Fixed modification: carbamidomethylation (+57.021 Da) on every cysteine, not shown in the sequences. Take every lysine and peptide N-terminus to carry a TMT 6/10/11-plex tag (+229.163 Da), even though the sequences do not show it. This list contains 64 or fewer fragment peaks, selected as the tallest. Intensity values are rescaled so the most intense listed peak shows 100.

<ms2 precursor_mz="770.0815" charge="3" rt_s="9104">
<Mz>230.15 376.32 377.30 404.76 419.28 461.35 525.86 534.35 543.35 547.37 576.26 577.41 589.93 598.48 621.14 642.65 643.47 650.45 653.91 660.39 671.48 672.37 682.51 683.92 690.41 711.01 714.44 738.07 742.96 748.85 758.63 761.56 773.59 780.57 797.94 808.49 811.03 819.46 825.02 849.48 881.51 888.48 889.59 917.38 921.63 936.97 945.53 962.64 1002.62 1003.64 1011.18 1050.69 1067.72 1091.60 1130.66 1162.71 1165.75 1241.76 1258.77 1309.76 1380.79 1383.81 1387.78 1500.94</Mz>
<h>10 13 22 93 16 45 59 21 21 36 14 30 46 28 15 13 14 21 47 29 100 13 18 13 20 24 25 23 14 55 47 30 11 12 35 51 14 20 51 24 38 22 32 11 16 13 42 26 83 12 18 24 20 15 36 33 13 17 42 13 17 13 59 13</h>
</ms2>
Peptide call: EIAQHLEQQNDLLQMIR
Confidence: 0.99
Could also be: none
Mods: only the fixed ones
Molecular formula: C96[13C]4H167N28[15N]O31S
Calculated mass: 2307.2208 Da
Precursor mass error: +0.8 ppm
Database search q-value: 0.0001
Taxon: Homo sapiens
Measured neutral mass: 2307.223 Da
Order not shown by the fragments: E1-A3
Matched peaks: 671.48 (b4); 404.76 (b5(2+)); 1002.62 (y8); 1387.78 (y11); 525.86 (b7(2+)); 825.02 (b12(2+)); 808.49 (b5); 653.91 (b9(2+)); 589.93 (b8(2+)); 461.35 (b6(2+)); 945.53 (b14(2+)); 1258.77 (y10); 881.51 (b13(2+)); 1130.66 (y9); 547.37 (y4); 660.39 (y5); 711.01 (b10(2+)); 1050.69 (b7); 888.48 (y7); 543.35 (b3); 1067.72 (b16(2+)); 819.46 (y13(2+)); 1011.18 (b15(2+)); 419.28 (y3); 921.63 (b6); 621.14 (y10-H2O(2+)); 643.47 (y5-NH3 or a4); 672.37 (b4+i); 1500.94 (y12); 1003.64 (y8+i); 773.59 (y6)

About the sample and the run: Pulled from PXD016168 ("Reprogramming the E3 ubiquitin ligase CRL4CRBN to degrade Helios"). The material is from Homo sapiens. Recorded for this sample: run type: fraction series; strain: Jurkat; material: cells; health: T-cell acute lymphoblastic leukemia cell line; time: 4 hours; tmt channels: vehicle (DMSO) x3, ALV1 1 µM, ALV2 1 µM; fraction: 12. Digest: trypsin. Fragmentation was carried out by CID, with Orbitrap Fusion Lumos as the instrument. The fragment scans are low resolution (about ±0.5 m/z).